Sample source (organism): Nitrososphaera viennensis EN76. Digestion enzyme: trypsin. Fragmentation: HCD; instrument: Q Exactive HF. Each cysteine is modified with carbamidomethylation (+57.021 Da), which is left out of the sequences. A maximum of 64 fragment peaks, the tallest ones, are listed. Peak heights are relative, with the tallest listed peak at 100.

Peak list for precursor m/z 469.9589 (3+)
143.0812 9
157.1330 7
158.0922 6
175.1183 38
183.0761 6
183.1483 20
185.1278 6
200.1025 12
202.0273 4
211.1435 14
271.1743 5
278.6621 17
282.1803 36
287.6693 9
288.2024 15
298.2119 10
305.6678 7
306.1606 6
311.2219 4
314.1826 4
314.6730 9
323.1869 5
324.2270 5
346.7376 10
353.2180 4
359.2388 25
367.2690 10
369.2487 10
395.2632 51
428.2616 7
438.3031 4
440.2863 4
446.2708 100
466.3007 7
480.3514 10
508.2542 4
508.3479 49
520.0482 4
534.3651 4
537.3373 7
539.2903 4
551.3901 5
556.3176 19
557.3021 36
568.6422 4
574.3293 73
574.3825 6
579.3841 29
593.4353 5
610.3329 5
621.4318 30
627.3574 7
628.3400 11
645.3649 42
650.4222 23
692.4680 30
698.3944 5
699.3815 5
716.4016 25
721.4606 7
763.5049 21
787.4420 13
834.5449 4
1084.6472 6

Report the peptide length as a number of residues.
Residues: 14.

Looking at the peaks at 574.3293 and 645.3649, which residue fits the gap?
The distance between the peaks is 71.0356, which fits the residue mass of alanine (A), 71.0371.

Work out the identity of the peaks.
[(143.0812, "int(AA)"), (157.1330, "int(IA-CO)"), (158.0922, "y1-NH3"), (175.1183, "y1"), (183.1483, "a2"), (185.1278, "int(IA)"), (200.1025, "int(AQ)"), (211.1435, "b2"), (271.1743, "y2-NH3"), (278.6621, "y5-H2O^2"), (282.1803, "int(PIA)"), (287.6693, "y5^2"), (288.2024, "y2"), (298.2119, "int(IAI)"), (314.1826, "y6-H2O^2"), (314.6730, "y6-NH3^2"), (323.1869, "y6^2"), (324.2270, "b3"), (359.2388, "y3"), (367.2690, "a4"), (369.2487, "int(AILA)"), (395.2632, "b4"), (428.2616, "y4-H2O"), (446.2708, "y4"), (480.3514, "a5"), (508.3479, "b5"), (556.3176, "y5-H2O"), (557.3021, "y5-NH3"), (574.3293, "y5"), (579.3841, "int(PIAILA)"), (593.4353, "a6"), (621.4318, "b6"), (627.3574, "y6-H2O"), (628.3400, "y6-NH3"), (645.3649, "y6"), (692.4680, "b7"), (698.3944, "y7-H2O"), (699.3815, "y7-NH3"), (716.4016, "y7"), (763.5049, "b8"), (787.4420, "y8"), (834.5449, "b9"), (1084.6472, "y11")]

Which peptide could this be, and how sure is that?
IPIAILAAAQSAIR, 99%